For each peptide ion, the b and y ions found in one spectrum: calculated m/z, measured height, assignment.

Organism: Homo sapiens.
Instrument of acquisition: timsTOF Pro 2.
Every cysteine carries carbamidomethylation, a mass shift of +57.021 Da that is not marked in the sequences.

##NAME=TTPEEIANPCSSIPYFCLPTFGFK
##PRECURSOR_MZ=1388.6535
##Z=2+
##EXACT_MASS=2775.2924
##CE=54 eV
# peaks
351.2027 | 1.000 [y3] / 558.2406 | 0.423 [b5] / 671.3246 | 0.769 [b6] / 696.3715 | 0.760 [y6] / 742.3618 | 0.404 [b7] / 856.4047 | 0.971 [b8] / 1376.6708 | 0.510 [y11] / 1400.6362 | 0.461 [b13]
//

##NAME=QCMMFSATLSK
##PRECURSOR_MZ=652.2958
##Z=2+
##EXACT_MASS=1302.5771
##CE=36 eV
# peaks
289.0965 | 0.250 [b2] / 347.2289 | 0.232 [y3] / 420.1370 | 0.243 [b3] / 448.2766 | 0.239 [y4] / 519.3137 | 0.435 [y5] / 551.1775 | 0.185 [b4] / 606.3457 | 1.000 [y6] / 698.2459 | 0.152 [b5] /
753.4141 | 0.801 [y7] / 884.4546 | 0.757 [y8] / 1015.4951 | 0.185 [y9] / 1175.5258 | 0.199 [y10]
//

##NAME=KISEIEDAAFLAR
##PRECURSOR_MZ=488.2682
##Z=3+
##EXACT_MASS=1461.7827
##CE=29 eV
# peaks
246.1561 | 0.429 [y2] / 329.2183 | 0.156 [b3] / 359.2401 | 0.316 [y3] / 458.2609 | 0.519 [b4] / 506.3085 | 0.917 [y4] / 571.3450 | 1.000 [b5] / 577.3456 | 0.519 [y5] / 648.3828 | 0.519 [y6] /
700.3876 | 0.570 [b6] / 763.4097 | 0.746 [y7] / 815.4146 | 0.632 [b7] / 886.4517 | 0.230 [b8] / 892.4523 | 0.328 [y8] / 957.4888 | 0.034 [b9] / 1104.5571 | 0.117 [b10]
//

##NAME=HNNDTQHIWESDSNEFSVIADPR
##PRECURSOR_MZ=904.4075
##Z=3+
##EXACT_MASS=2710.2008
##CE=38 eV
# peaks
272.1717 | 0.635 [y2] / 424.1757 | 1.000 [b7(2+)] / 458.2358 | 0.686 [y4] / 480.7177 | 0.817 [b8(2+)] / 571.3198 | 0.447 [y5] / 638.2787 | 0.585 [b10(2+)] / 670.3882 | 0.516 [y6] / 739.3082 | 0.453 [b12(2+)] /
757.4203 | 0.403 [y7] / 847.3442 | 0.358 [b7] / 904.3669 | 0.698 [b15(2+)] / 1220.5254 | 0.761 [b21(2+)] / 1362.5822 | 0.126 [b11]
//

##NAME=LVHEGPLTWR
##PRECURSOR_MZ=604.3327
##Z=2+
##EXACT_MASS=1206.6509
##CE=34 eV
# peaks
350.2187 | 0.772 [b3] / 462.2459 | 0.815 [y3] / 479.2613 | 0.772 [b4] / 536.2827 | 0.739 [b5] / 672.3828 | 0.967 [y5] / 729.4042 | 1.000 [y6] / 746.4196 | 0.783 [b7] / 858.4468 | 0.739 [y7] /
995.5057 | 0.554 [y8] / 1094.5741 | 0.250 [y9]
//

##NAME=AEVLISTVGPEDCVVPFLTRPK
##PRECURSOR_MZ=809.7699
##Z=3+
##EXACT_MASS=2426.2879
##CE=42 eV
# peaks
300.1554 | 0.197 [b3] / 400.2667 | 0.119 [y3] / 413.2395 | 0.287 [b4] / 429.7634 | 0.174 [y7(2+)] / 479.2976 | 0.210 [y8(2+)] / 501.3144 | 0.195 [y4] / 526.3235 | 0.102 [b5] / 613.3555 | 0.062 [b6] /
614.3984 | 0.187 [y5] / 714.4033 | 0.092 [b7] / 761.4669 | 0.093 [y6] / 779.4083 | 0.412 [y13(2+)] / 807.9191 | 0.292 [y14(2+)] / 813.4716 | 0.102 [b8] / 857.4532 | 0.100 [y15(2+)] / 858.5196 | 1.000 [y7] /
870.4931 | 0.081 [b9] / 907.9771 | 0.150 [y16(2+)] / 951.4931 | 0.234 [y17(2+)] / 957.5880 | 0.221 [y8] / 1008.0352 | 0.164 [y18(2+)] / 1056.6564 | 0.092 [y9] / 1064.5771 | 0.139 [y19(2+)] / 1096.5885 | 0.086 [b11] /
1114.1115 | 0.088 [y20(2+)] / 1216.6871 | 0.062 [y10] / 1331.7140 | 0.031 [y11] / 1614.8308 | 0.035 [y14]
//

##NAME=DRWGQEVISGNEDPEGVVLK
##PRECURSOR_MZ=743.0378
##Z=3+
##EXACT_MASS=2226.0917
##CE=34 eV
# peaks
386.6723 | 0.848 [b6(2+)] / 515.3552 | 0.544 [y5] / 643.2947 | 0.648 [b5] / 644.3978 | 0.616 [y6] / 686.3180 | 1.000 [b12(2+)] / 741.4505 | 0.576 [y7] / 743.8315 | 0.392 [b13(2+)] / 772.3373 | 0.272 [b6] /
856.4775 | 0.576 [y8] / 871.4057 | 0.696 [b7] / 984.4897 | 0.608 [b8] / 985.5201 | 0.544 [y9] / 1071.5217 | 0.256 [b9] / 1128.5432 | 0.576 [b10] / 1243.6165 | 0.488 [y12]
//

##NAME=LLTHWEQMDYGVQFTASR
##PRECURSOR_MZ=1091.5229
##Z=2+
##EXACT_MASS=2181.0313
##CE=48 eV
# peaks
465.2820 | 0.655 [b4] / 581.3042 | 1.000 [y5] / 651.3613 | 0.545 [b5] / 709.3628 | 0.591 [y6] / 780.4039 | 0.082 [b6] / 865.4526 | 0.464 [y8] / 908.4625 | 0.518 [b7] / 1143.5430 | 0.382 [y10] /
1402.6420 | 0.809 [y12] / 1531.6846 | 0.191 [y13]
//